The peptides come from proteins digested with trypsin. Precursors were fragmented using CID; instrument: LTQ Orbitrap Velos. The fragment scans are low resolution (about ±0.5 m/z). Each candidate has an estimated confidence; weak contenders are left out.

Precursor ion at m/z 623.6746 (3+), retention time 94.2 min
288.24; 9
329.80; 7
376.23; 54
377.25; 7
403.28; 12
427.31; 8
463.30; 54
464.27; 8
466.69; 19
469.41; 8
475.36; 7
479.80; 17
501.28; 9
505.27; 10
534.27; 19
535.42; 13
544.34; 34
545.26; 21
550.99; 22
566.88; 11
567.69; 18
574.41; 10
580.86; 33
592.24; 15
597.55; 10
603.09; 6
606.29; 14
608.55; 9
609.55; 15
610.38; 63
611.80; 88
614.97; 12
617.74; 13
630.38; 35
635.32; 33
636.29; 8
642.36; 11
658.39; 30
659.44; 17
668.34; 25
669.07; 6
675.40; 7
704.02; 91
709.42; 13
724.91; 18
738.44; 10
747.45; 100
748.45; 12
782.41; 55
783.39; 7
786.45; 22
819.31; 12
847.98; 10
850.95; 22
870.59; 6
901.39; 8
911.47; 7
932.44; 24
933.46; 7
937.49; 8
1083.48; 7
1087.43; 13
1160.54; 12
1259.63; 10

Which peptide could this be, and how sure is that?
{"[TMT6plex]-SGMIGSGLC[Nethylmaleimide]VFSK[TMT6plex]": 0.99}

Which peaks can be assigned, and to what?
y1 = 376.23, y1 iso1 = 377.25, y2 = 463.30, y2 iso1 = 464.27, b8++ = 466.69, y5++ = 469.41, b3 = 505.27, b9++ = 580.86, y3-H2O = 592.24, y3 = 610.38, b10++ = 630.38, b5 = 675.40, b11++ = 704.02, y4 = 709.42, b12-H2O++ = 738.44, b12++ = 747.45, b7 = 819.31, b8 = 932.44, b8 iso1 = 933.46, y5 = 937.49, b9 = 1160.54, b10 = 1259.63

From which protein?
Sphingomyelin phosphodiesterase 2 (Smpd2, O70572), residues 75 to 87.

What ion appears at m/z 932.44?
The signal at m/z 932.44 corresponds to b8, namely the first 8 residues (SGMIGSGL), charge 1+.

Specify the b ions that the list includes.
b3, b5, b7, b8, b9, b10, b11 and b12.

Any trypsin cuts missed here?
Missed sites: 0.